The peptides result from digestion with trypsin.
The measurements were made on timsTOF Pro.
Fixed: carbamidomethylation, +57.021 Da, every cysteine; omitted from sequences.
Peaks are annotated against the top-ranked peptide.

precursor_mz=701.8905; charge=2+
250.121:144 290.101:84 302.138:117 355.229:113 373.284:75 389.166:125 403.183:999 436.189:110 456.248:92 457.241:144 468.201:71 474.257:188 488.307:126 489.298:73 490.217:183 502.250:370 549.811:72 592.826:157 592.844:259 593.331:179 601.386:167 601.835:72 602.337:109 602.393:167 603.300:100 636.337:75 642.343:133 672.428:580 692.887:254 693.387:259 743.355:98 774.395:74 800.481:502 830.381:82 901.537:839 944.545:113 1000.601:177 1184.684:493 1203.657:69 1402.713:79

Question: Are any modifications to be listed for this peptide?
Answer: Modifications to report: none.

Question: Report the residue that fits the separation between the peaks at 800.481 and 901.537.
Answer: They sit 101.056 apart, and that matches threonine (T) (residue mass 101.048).

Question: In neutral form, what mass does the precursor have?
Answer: A neutral mass of 1401.766 Da follows from (m/z − 1.00728) × 2.

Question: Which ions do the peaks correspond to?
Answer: 290.101 internal SSD | 373.284 y3 | 389.166 internal SSDV | 403.183 b4 | 474.257 a5 | 488.307 y4 | 502.250 b5 | 549.811 y10-NH3++ | 592.826 y11-H2O++ | 593.331 y11-H2O++ isotope | 601.386 y5 | 601.835 y11++ | 603.300 b6 | 636.337 y12-H2O++ | 672.428 y6 | 692.887 precursor-H2O++ | 693.387 precursor-NH3++ | 800.481 y7 | 901.537 y8 | 1000.601 y9

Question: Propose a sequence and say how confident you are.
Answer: LSSDVTQAIDLLK (very high, 99%)

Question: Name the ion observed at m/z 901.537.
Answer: It is y8 at m/z 901.537: the last 8 residues (TQAIDLLK), charge 1+.

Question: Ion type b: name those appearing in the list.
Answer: b4, b5 and b6.